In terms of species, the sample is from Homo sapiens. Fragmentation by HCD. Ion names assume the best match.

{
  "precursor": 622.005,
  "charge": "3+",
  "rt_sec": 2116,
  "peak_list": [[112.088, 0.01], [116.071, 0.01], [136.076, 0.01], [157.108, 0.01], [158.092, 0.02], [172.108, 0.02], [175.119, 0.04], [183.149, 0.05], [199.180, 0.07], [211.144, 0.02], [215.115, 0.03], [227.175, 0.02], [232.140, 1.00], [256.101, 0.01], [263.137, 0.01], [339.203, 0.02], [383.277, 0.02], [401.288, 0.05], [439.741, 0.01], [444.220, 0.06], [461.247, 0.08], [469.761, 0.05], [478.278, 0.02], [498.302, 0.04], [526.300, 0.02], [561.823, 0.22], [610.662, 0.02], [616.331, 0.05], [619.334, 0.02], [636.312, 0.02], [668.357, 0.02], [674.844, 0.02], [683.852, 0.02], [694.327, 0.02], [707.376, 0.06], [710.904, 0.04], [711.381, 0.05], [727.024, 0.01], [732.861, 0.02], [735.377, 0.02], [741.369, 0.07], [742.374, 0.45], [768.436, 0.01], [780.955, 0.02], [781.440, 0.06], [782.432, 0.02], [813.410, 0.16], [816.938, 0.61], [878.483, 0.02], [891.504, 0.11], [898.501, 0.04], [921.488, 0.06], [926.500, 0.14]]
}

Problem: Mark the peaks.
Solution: 232.14 (y2) | 816.94 (b14(2+)) | 742.37 (b6) | 561.82 (y10(2+)) | 813.41 (b7) | 926.50 (b8) | 461.25 (y8-NH3(2+)) | 199.18 (a2) | 741.37 (y13(2+)) | 921.49 (y8-NH3) | 444.22 (y4) | 469.76 (y8(2+)) | 616.33 (prec-NH3(3+)) | 183.15 (int. LP-CO) | 498.30 (b4) | 898.50 (a8) | 710.90 (b12(2+)) | 175.12 (y1) | 215.12 (y2-NH3) | 383.28 (b3) | 619.33 (y11(2+)) | 158.09 (y1-NH3) | 526.30 (y9(2+)) | 683.85 (y12(2+)) | 674.84 (y12-H2O(2+)) | 339.20 (int. PLQ) | 732.86 (y13-NH3(2+)) | 227.18 (b2) | 211.14 (int. LP) | 157.11 (y1-H2O) | 112.09 (Imm-R-NH3)

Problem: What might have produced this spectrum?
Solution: LIRDEDALPLQRPDGR - 99%

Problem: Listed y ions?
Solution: y1, y2, y4, y8, y9, y10, y11, y12 and y13.

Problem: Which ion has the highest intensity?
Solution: That peak, m/z 232.140, is y2: the last 2 residues (GR), charge 1+.

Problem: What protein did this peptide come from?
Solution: Receptor expression-enhancing protein 2 (REEP2, Q9BRK0), residues 156 to 171.